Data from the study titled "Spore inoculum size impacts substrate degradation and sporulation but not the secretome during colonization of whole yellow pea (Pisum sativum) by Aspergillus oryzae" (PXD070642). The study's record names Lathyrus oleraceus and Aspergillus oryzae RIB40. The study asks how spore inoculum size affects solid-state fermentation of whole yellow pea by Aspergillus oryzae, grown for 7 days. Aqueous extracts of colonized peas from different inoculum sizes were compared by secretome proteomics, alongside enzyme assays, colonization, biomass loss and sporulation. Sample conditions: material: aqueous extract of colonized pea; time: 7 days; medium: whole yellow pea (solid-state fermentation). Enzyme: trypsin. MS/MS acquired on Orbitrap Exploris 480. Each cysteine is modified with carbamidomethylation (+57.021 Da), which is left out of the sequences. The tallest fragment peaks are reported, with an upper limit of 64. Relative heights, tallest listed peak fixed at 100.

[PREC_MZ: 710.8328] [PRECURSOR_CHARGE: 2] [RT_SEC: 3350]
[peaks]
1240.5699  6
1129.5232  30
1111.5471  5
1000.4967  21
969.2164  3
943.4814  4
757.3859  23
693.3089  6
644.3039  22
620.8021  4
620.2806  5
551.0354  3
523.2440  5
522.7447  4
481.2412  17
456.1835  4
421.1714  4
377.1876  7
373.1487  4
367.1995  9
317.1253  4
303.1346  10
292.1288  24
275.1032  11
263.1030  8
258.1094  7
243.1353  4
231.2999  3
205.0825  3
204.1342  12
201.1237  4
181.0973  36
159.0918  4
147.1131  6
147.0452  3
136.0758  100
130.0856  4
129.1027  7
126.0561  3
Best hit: YQEGWLYNYGK [confident]
Formula: C68H89N15O19
Source protein: DNA, SC005 (AO090005000254, Q2USX2)
Protein's organism: Aspergillus oryzae
Stretches of unproven order: Y1-Q2, G4-W5
Matched peaks: 147.1131 y1; 204.1342 y2; 367.1995 y3; 481.2412 y4; 644.3039 y5; 757.3859 y6; 1000.4967 y8; 1129.5232 y9; 292.1288 b2; 421.1714 b3; 129.1027 y1-H2O; 130.0856 y1-NH3; 1240.5699 y10-NH3; 275.1032 b2-NH3; 258.1094 int(QE); 373.1487 int(EGW); 136.0758 Imm-Y; 159.0918 Imm-W